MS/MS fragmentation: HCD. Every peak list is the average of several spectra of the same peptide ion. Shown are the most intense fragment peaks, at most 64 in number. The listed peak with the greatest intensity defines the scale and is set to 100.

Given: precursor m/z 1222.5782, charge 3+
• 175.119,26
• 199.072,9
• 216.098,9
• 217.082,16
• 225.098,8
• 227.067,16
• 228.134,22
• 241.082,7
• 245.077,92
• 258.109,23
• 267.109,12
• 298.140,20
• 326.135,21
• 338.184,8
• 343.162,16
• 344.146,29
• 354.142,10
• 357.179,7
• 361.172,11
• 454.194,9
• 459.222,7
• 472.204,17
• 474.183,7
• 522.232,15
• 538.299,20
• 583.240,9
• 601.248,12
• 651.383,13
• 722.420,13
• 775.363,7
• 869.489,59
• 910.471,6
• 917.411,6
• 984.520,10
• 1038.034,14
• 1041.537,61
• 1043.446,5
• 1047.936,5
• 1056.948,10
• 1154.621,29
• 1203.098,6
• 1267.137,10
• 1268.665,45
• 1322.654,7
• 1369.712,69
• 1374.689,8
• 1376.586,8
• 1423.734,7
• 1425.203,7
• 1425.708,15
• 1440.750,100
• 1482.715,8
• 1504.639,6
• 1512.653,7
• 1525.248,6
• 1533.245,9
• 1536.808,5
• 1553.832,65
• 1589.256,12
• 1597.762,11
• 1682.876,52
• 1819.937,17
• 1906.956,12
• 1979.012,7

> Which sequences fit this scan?
EDVQETDTSQKDQSPASHEIATNLGDFAISLYR
ID confidence: high, 99%
Lower-ranked matches: n/a

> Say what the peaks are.
1440.750 [y13]; 245.077 [b2]; 1369.712 [y12]; 1553.832 [y14]; 1041.537 [y9]; 869.489 [y7]; 1682.876 [y15]; 1268.665 [y11]; 1154.621 [y10]; 344.146 [b3]; 175.119 [y1]; 258.109 [int. QE]; 228.134 [int. VQ]; 326.135 [b3-H2O]; 538.299 [y4]; 1819.937 [y16]; 472.204 [b4]; 227.067 [b2-H2O]; 343.162 [int. DVQ]; 217.082 [a2]; 1425.708 [y26 2+ isotope]; 522.232 [int. PASHE]; 1038.034 [y19 2+]; 651.383 [y5]; 722.420 [y6]; 1906.956 [y17]; 267.109 [int. HE]; 601.248 [b5]; 1589.256 [y29-NH3 2+]; 1597.762 [y29 2+]; 1267.137 [y23 2+]; 1056.948 [b19 2+]; 984.520 [y8]; 354.142 [int. SHE]; 583.240 [b5-H2O]; 454.194 [b4-H2O]; 216.098 [int. SQ]; 1533.245 [y28 2+]; 338.184 [y2]; 1482.715 [y27 2+]; 1376.586 [b12]; 1374.689 [y25 2+]; 225.098 [int. SH]; 1423.734 [y13-NH3]; 459.222 [int. SQKD]; 1322.654 [y24-NH3 2+]; 1425.203 [y26 2+]; 357.179 [int. VQE]; 474.183 [int. QETD]; 910.471 [y16 2+]; 1203.098 [y22 2+]; 1504.639 [b13]; 1536.808 [y14-NH3]

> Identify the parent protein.
Alpha-1-antitrypsin 1-1 (Serpina1a, P07758), residues 25 to 57 (not unique: other genes encoding it, 3).